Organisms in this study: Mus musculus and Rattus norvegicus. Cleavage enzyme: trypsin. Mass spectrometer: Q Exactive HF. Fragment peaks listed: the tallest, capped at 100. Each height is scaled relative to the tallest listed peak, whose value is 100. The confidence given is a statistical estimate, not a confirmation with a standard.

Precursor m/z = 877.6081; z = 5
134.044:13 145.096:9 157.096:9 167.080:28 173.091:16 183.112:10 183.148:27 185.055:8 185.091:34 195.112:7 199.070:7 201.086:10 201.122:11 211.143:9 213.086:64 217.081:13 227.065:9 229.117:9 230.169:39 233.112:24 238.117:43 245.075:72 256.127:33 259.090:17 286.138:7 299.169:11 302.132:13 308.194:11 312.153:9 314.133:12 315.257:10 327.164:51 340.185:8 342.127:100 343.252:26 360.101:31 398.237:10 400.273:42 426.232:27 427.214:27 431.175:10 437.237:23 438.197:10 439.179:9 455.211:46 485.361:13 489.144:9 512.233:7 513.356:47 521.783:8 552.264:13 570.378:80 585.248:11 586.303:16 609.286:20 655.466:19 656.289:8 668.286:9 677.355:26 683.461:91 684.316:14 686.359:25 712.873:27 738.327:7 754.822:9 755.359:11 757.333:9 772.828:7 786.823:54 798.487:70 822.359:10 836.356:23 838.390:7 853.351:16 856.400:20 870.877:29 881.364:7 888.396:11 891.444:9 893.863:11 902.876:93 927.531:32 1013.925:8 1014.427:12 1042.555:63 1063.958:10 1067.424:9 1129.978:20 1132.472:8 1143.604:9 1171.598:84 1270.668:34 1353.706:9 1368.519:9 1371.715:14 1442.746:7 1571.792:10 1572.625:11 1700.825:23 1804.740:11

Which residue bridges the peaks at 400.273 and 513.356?
The distance between the peaks is 113.083, which fits the residue mass of leucine or isoleucine (L/I), 113.084.

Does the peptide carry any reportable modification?
Yes. Modification entry: a TMT 6/10/11-plex tag on the N-terminus and oxidation on M35.

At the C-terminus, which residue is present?
Residue: aspartate (D).

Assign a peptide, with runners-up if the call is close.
{"(+229.16)-LGLGIDEDEVTAEEPSAAVPDEIPPLEGDEDASRM(+15.99)EEVD": "99%"}

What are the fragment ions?
y1	134.044
y2	233.112
y7	881.364
y9	1067.424
y12	1368.519
y16	1804.740
y16(2+)	902.876
y20(2+)	1129.978
b1	343.252
b2	400.273
b3	513.356
b4	570.378
b5	683.461
b6	798.487
b7	927.531
b8	1042.555
b9	1171.598
b10	1270.668
b11	1371.715
b12	1442.746
b13	1571.792
b14	1700.825
y8-CH4SO	888.396
y10-CH4SO	1132.472
y16-CH4SO(2+)	870.877
y16-H2O(2+)	893.863
b11-H2O	1353.706
a1	315.257
a3	485.361
a5	655.466
a9	1143.604
internal-PSA-H2O	238.117
internal-PSA	256.127
internal-GID	286.138
internal-TAE	302.132
internal-IPP	308.194
internal-VPD	312.153
internal-EPS	314.133
internal-PSAA	327.164
internal-EIP	340.185
internal-PDE	342.127
internal-DED	360.101
internal-PSAAV	426.232
internal-TAEE	431.175
internal-EIPP	437.237
internal-PDEI	455.211
internal-DEDE	489.144
internal-PLEGD	512.233
internal-PDEIP	552.264
internal-PPLEGD	609.286
cleaved tag	230.169

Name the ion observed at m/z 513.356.
Identity of m/z 513.356: b3 - the first 3 residues (LGL), charge 1+.

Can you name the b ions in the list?
b1, b2, b3, b4, b5, b6, b7, b8, b9, b10, b11, b12, b13 and b14.